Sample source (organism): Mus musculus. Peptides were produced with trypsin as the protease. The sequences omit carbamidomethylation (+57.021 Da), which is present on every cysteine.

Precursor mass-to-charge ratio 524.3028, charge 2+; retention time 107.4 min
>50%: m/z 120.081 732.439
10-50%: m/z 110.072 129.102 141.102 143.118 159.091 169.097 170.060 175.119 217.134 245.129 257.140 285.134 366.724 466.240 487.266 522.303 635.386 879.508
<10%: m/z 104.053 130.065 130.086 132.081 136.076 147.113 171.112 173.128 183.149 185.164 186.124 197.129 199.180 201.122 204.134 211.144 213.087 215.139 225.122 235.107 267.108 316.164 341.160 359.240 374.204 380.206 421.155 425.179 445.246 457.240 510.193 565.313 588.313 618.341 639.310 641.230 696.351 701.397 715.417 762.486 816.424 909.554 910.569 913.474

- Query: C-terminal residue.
  R (arginine).

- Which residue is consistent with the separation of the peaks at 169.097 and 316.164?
  The interval measures 147.067 and matches phenylalanine (F), residue mass 147.068.

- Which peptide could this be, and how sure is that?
  APFPLYALR, almost certain

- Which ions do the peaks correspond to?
  immonium F (120.081), immonium Y (136.076), a2 (141.102), b2 (169.097), y1 (175.119), int PL-CO (183.149), int PL (211.144), int PF-CO (217.134), int YA (235.107), int PF (245.129), b3 (316.164), y3 (359.240), y6 2+ (366.724), int PLY (374.204), int PLYA (445.246), y4 (522.303), y5 (635.386), y6-NH3 (715.417), y6 (732.439), y7 (879.508)
Probably co-isolated: ELDSITPDITPGWK [z=3] - y1 (147.113), y4 (487.266), y5 (588.313), y6 (701.397), y7 (816.424), y8 (913.474)